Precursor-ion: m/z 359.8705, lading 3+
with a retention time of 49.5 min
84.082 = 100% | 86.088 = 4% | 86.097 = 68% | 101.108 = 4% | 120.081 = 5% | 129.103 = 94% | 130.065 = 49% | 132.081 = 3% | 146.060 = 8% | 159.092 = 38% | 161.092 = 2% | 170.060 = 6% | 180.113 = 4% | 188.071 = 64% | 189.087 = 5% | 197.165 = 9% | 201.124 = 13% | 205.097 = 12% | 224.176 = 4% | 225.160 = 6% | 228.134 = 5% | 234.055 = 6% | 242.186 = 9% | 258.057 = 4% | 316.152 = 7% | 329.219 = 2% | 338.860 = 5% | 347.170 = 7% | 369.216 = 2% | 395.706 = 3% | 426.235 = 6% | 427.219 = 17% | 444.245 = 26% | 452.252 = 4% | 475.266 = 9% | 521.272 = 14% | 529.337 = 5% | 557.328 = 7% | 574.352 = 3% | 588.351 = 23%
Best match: KLSDIKSTW
Certainty: 99%
PTMs: none
Elemental formula: C49H80N12O15
Calculated monoisotopic mass: 1076.5866 Da
Precursor error: +2.8 ppm
Share of listed intensity explained: 49%
Cleavages seen: 5 of 8
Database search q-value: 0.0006
Order not shown by the fragments: K1-L2, K6-T8
Peak labels: 84.082 = imm K-NH3 | 86.097 = imm L/I | 101.108 = a1+ | 159.092 = imm W | 205.097 = y1+ | 224.176 = b2-H2O+ | 225.160 = b2-NH3+ | 242.186 = b2+ | 316.152 = LSD internal | 329.219 = b3+ | 426.235 = b4-H2O+ | 427.219 = b4-NH3+ | 444.245 = b4+ | 521.272 = y4+ | 529.337 = a5+ | 557.328 = b5+

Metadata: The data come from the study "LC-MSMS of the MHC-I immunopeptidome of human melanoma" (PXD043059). organism=Homo sapiens. Sample details: extract: MHC class I immunoprecipitated peptides. No enzymatic digestion preceded the measurement of these peptides. Measured on orbitrap.